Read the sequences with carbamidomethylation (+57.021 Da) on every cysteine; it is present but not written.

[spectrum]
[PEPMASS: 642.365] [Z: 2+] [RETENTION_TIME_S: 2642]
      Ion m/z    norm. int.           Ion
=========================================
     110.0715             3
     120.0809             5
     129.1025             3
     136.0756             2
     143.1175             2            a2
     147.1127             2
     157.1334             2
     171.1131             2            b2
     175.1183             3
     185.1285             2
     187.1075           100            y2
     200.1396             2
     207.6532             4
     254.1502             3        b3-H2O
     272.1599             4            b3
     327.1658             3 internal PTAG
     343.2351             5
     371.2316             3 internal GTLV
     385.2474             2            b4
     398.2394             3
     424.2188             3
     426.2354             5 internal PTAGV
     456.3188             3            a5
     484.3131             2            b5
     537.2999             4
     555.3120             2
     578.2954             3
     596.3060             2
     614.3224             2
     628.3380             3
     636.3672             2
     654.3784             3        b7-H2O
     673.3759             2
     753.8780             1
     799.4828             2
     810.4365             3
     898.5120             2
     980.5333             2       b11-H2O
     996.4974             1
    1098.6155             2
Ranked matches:
* IGTLVSTPTAGVPA [good, 90%]
Modified residues: none
Calculated monoisotopic mass: 1282.7133 Da
Intensity explained: 66%
Bond coverage: 5 of 13
Protein's organism: Amycolatopsis mediterranei
Measured neutral mass: 1282.715 Da
Residues the ladder does not order: I1-G2, S6-V12, P13-A14

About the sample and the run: This one is from Amycolatopsis mediterranei S699. Sample details: material: cells. Proteins were cut into peptides with trypsin. Instrument for these spectra: Q Exactive.